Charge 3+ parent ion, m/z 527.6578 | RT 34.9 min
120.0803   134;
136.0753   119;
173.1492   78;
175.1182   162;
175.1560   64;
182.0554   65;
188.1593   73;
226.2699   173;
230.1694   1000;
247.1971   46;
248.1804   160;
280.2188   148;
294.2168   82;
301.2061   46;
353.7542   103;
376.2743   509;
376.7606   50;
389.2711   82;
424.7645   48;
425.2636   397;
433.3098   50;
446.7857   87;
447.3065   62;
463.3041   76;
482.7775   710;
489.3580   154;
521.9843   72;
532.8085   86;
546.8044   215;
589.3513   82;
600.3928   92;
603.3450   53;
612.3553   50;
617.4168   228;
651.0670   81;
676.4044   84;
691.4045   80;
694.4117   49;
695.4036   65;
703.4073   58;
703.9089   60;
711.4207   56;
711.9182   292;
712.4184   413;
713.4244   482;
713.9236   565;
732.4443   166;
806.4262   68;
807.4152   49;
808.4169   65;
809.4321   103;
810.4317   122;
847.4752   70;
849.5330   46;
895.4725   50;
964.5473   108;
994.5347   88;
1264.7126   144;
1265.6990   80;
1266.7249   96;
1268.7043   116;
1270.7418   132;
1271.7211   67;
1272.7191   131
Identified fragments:
mz,ion
376.2743,y1 +K(+229.16)
489.3580,y2 +L
617.4168,y3 +Q
732.4443,y4 +D
847.4752,y5 +D
994.5347,y6 +F
294.2168,b1 2+ +(+229.16)-K(+229.16)
425.2636,b3 2+ +FD
964.5473,b4 +D
482.7775,b4 2+
546.8044,b5 2+ +Q
603.3450,b6 2+ +L
600.3928,y3-NH3
521.9843,prec-NH3 3+
120.0803,Imm-F
230.1694,whole tag
ID: (+229.16)-K(+229.16)FDDQLK(+229.16) 99%
Modified residues: a TMT 6/10/11-plex tag on the N-terminus, a TMT 6/10/11-plex tag on K1 and a TMT 6/10/11-plex tag on K7
Mass error: -1.7 ppm
Matched intensity: 43%
Backbone bonds with an ion: 6 of 6
Species: Homo sapiens
Measured neutral mass: 1579.952 Da
Residues the ladder does not order: none

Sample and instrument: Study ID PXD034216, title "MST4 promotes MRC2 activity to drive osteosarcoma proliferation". This sample is of Homo sapiens origin. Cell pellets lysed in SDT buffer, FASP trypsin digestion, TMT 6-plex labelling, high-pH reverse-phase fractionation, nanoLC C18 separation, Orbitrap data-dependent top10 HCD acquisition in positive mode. Experimental condition: strain: SaOS-2; material: osteosarcoma cells; tmt mix: MST4 overexpression and empty vector control, three replicates each. Digestion was done with trypsin. Mass spectrometer: Orbitrap Fusion. Fragmentation method: HCD.